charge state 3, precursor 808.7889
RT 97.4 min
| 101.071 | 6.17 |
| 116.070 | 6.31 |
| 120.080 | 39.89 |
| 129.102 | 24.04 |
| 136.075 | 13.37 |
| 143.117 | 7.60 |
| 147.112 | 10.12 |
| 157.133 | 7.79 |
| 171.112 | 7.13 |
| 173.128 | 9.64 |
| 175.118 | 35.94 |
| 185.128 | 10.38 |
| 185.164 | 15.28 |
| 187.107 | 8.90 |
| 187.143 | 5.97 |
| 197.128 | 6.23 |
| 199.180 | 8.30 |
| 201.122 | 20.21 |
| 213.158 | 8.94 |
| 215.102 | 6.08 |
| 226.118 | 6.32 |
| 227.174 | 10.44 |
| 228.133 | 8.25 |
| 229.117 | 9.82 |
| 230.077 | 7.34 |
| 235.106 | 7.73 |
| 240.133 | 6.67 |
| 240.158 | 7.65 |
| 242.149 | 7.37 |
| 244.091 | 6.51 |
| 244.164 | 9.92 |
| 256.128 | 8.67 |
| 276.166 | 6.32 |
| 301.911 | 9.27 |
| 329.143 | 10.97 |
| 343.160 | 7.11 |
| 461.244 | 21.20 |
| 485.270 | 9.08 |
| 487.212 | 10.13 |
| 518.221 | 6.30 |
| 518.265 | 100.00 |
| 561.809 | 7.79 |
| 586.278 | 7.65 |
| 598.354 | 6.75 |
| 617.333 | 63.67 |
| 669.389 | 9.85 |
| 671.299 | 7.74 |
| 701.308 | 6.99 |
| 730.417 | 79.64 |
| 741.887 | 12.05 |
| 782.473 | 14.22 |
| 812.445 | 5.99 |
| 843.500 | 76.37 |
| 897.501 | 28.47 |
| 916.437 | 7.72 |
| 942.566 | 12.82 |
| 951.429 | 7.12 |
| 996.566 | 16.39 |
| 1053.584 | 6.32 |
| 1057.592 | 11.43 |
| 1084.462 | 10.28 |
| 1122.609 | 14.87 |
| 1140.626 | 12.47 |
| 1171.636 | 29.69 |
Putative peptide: IALKDAGIDVGSINDVILVGGQTR (prob. 99%)
Mass error: +2.7 ppm
Share of listed intensity explained: 75%
Bond coverage: 17 of 23
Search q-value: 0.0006
Observed mass: 2423.345 Da
Order not shown by the fragments: I1-A2, L3-G7, G21-Q22
Fragment assignments: 518.265 -> y5; 730.417 -> y7; 843.500 -> y8; 617.333 -> y6; 175.118 -> y1; 1171.636 -> y11; 897.501 -> b9; 461.244 -> y4; 201.122 -> int. SI; 996.566 -> b10; 185.164 -> int. VI-CO; 1122.609 -> b12-H2O; 782.473 -> b8; 942.566 -> y9; 1140.626 -> b12; 741.887 -> b15²⁺; 1057.592 -> y10; 329.143 -> int. NDV; 227.174 -> int. IL; 185.128 -> b2; 669.389 -> b7; 229.117 -> int. ID; 173.128 -> int. SI-CO; 213.158 -> int. VI; 187.107 -> int. DV-CO; 199.180 -> int. IL-CO; 228.133 -> int. IN; 157.133 -> a2; 561.809 -> b12-H2O²⁺; 143.117 -> int. GI-CO; 242.149 -> int. AGI; 230.077 -> int. ND; 171.112 -> int. GI; 343.160 -> int. IND; 244.091 -> int. DAG; 1053.584 -> b11; 276.166 -> y2; 101.071 -> imm(Q); 215.102 -> int. DV

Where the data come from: Cleaved with trypsin. Source instrument: Q Exactive HF.